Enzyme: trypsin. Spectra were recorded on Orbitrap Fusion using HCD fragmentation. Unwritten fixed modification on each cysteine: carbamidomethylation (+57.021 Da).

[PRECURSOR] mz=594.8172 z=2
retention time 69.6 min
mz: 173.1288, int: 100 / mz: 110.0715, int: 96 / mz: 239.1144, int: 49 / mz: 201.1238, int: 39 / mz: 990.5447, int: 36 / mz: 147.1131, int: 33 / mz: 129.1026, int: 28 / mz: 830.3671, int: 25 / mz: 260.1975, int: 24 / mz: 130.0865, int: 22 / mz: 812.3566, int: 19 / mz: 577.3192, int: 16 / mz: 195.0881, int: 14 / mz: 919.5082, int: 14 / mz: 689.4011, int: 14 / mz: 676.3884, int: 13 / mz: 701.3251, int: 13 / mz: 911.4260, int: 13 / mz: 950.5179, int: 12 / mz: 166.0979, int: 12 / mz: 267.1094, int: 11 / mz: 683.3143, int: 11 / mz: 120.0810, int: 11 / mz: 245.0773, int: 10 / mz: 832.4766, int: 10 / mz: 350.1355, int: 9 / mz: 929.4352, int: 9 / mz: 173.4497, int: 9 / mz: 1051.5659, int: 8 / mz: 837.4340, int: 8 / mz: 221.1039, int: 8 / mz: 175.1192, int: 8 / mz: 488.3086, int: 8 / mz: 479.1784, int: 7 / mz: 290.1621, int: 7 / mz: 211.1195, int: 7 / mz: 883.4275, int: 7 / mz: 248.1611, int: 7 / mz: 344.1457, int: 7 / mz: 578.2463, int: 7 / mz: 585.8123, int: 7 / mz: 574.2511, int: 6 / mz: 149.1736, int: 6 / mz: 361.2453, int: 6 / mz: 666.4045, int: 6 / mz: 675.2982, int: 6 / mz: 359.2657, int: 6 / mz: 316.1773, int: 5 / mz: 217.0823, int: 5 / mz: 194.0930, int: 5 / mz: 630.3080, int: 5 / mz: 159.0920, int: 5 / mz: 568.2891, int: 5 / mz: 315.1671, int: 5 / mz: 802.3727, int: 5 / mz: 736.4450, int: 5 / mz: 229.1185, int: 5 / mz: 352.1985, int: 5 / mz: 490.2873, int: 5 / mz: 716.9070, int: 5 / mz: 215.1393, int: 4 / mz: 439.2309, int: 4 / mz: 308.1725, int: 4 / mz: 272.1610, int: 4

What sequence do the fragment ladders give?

A neutral mass of 1187.620 Da follows from the precursor at m/z 594.8172 with charge 2+.

y series, read from the C-terminus, beginning at water plus a proton (19.018):
y1 147.1131: +128.0953 = K
y2 260.1975: +113.0844 = L/I
y3 359.2657: +99.0682 = V
y4 488.3086: +129.0429 = E
y(n) 837.4340: +349.1254 = tentatively W + Y, order unknown
y(n) 950.5179: +113.0839 = L/I
y(n) 1051.5659: +101.0480 = T
What is left from the last y ion to MH+: 137.06 = H

b series | from N-terminus | start H+ (1.007):
b2 239.1144: +238.1071 = tentatively H + T, order unknown
b3 352.1985: +113.0841 = L/I
b4 439.2309: +87.0324 = S
b6 701.3251: +262.0942 = tentatively D + F, or M + M, order unknown
b7 830.3671: +129.0420 = E
b8 929.4352: +99.0681 = V
Remainder from the last b ion to MH+ minus water: 241.18 = tentatively K + L/I, order unknown

Combined: HTLS{262.0942}EVLK. These steps give only the mass of each gap. Each L may be isoleucine.

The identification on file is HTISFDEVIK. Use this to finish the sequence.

- FD: calculated 262.095, observed 262.0942
Calculated mass 1187.619 Da; observed 1187.620 Da.

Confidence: 0.99
Peak annotations: 110.0715: immonium H; 120.0810: immonium F; 129.1026: y1-H2O; 130.0865: y1-NH3; 147.1131: y1; 173.1288: internal IS-CO; 201.1238: internal IS; 211.1195: a2; 215.1393: internal TI; 217.0823: internal DE-CO; 221.1039: b2-H2O; 229.1185: internal EV; 239.1144: b2; 245.0773: internal DE; 260.1975: y2; 344.1457: internal DEV; 350.1355: internal SFD; 352.1985: b3; 359.2657: y3; 439.2309: b4; 479.1784: internal SFDE; 488.3086: y4; 568.2891: b5-H2O; 585.8123: precursor-H2O^2; 683.3143: b6-H2O; 701.3251: b6; 802.3727: a7; 812.3566: b7-H2O; 830.3671: b7; 837.4340: y7; 911.4260: b8-H2O; 929.4352: b8; 950.5179: y8; 1051.5659: y9